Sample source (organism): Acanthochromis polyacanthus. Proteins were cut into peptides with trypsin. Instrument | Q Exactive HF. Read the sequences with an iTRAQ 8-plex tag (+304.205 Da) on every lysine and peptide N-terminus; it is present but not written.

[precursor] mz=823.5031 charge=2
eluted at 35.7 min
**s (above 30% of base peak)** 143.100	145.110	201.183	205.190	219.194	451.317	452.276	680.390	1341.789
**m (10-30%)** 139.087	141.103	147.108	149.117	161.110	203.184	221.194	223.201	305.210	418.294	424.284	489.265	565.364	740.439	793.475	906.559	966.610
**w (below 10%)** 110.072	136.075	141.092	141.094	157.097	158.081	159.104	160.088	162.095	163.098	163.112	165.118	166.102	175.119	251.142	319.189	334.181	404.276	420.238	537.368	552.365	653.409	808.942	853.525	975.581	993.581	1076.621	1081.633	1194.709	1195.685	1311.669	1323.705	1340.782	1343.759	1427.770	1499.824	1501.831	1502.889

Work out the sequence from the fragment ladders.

The precursor is at m/z 823.5031, its charge is 2+, and its neutral mass is 1644.992 Da.

Reading from the C-terminal end, the y series starts at water plus a proton (19.018):
y1 451.317: +432.299 = K(+304.21)
y2 552.365: +101.048 = T
y3 653.409: +101.044 = T
y4 740.439: +87.030 = S
y5 853.525: +113.086 = L/I
y6 966.610: +113.085 = L/I
y7 1081.633: +115.023 = D
y8 1194.709: +113.076 = L/I
MH+ - last y ion: 451.29 = F with the terminal +304.21

We read the b series from the N-terminus, starting from a proton (1.007):
b1 452.276: +451.269 = F with the terminal +304.21
b2 565.364: +113.088 = L/I
b3 680.390: +115.026 = D
b4 793.475: +113.085 = L/I
b5 906.559: +113.084 = L/I
b6 993.581: +87.022 = S
b8 1195.685: +202.104 = a mass that would fit T + T
Last b -> MH+ - H2O (whole peptide): 432.30 = K(+304.21)

The peptide FLDLISTTK is the match, with a theoretical mass of 1644.991 Da. These steps cannot tell L from I.

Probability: 99%
Fragment matches: 305.210 cleaved tag | 424.284 a1 | 451.317 y1 | 452.276 b1 | 537.368 a2 | 552.365 y2 | 565.364 b2 | 653.409 y3 | 680.390 b3 | 740.439 y4 | 793.475 b4 | 853.525 y5 | 906.559 b5 | 966.610 y6 | 975.581 b6-H2O | 993.581 b6 | 1076.621 b7-H2O | 1081.633 y7 | 1194.709 y8 | 1195.685 b8